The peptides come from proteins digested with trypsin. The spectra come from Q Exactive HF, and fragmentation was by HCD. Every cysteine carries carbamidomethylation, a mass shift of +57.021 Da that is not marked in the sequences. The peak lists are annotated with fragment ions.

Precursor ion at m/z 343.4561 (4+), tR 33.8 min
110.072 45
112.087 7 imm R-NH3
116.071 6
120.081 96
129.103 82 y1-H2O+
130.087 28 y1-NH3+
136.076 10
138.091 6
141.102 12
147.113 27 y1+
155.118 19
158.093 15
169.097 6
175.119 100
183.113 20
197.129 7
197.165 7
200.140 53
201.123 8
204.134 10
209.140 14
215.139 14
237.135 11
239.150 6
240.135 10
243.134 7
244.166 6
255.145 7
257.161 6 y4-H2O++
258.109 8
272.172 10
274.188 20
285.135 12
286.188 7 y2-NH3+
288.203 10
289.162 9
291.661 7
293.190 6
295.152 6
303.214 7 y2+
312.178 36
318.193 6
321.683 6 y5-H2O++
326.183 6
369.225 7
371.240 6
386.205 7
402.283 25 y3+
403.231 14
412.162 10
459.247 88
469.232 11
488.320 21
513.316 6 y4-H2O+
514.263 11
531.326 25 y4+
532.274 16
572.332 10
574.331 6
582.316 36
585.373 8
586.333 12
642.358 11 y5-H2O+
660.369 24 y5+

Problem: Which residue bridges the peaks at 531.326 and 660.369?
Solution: The distance between the peaks is 129.043, which fits the residue mass of glutamate (E), 129.043.

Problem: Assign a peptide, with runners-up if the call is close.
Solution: VKQELLEEVRK
Estimated confidence: 0.99